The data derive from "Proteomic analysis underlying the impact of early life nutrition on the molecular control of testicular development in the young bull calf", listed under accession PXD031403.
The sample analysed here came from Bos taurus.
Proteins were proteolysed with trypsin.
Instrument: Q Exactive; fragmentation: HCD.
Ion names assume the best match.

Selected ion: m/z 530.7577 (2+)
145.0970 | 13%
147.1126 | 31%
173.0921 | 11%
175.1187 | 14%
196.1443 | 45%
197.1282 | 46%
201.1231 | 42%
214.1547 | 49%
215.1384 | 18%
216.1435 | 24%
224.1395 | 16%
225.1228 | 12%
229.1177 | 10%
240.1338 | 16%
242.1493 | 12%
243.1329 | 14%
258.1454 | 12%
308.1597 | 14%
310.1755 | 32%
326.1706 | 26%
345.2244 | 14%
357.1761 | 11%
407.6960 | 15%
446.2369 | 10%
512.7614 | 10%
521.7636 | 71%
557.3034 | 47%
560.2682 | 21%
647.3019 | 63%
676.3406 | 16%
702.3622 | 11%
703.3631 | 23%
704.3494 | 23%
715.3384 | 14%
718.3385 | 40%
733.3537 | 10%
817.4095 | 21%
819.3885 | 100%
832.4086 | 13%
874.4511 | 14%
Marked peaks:
mz,ion
175.1187,y1 +R
345.2244,y3 +GI
557.3034,y5 +PD
229.1177,b2 +DI
357.1761,b3 +Q
407.6960,y7-18(2+)
201.1231,a2
Proposed sequence: DIQM(+15.99)PDGIR (prob. 0.99)
Modified residues: oxidation on M4
Matched intensity: 15%
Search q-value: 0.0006
Looks chimeric with: QITASSYYK (2+, m/z 530.77): y1 147.1126, b2 242.1493, y2 310.1755, y4 560.2682, y5 647.3019, y6 718.3385, y7 819.3885